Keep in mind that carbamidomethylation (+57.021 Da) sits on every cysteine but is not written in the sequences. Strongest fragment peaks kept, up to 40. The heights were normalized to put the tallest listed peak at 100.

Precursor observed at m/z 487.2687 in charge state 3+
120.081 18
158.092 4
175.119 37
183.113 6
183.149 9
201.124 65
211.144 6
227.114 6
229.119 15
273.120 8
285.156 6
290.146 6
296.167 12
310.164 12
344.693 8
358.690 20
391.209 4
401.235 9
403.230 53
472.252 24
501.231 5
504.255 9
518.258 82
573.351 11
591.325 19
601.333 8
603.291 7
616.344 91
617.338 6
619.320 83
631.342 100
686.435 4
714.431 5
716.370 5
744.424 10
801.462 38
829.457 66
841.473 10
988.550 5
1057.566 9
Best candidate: DLSRFPIIDLDR
Probability: 99%
Runners-up: none close
Chemical formula: C65H106N18O20
Monoisotopic mass: 1458.7831 Da
Precursor mass error: +0.8 ppm
Matched intensity: 89%
Organism: Toxoplasma gondii
Neutral mass: 1458.784 Da
Residues whose order the peaks leave open: D1-L2, S3-R4
Explained peaks: imm F at 120.081; y1-17 at 158.092; y1 at 175.119; int PI-28 at 183.149; a2 at 201.124; int PI at 211.144; b2 at 229.119; y2-17 at 273.120; y2 at 290.146; b5^2 at 310.164; b6^2 at 358.690; int SRF at 391.209; y3 at 403.230; b4 at 472.252; y4-17 at 501.231; y4 at 518.258; a5 at 591.325; y10^2 at 616.344; b5 at 619.320; y5 at 631.342; b6 at 716.370; y6 at 744.424; a7 at 801.462; b7 at 829.457; y7 at 841.473; y8 at 988.550; b9 at 1057.566

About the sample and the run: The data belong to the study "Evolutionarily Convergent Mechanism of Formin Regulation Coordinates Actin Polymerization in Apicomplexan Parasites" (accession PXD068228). The sample under study is from Toxoplasma gondii ME49. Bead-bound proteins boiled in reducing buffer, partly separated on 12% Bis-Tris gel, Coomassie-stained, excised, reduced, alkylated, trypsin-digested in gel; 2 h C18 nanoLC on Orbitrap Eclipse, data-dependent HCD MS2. The sample: strain: ME49; extract: in-gel tryptic digest. The protease used was trypsin. The instrument used was Orbitrap Eclipse.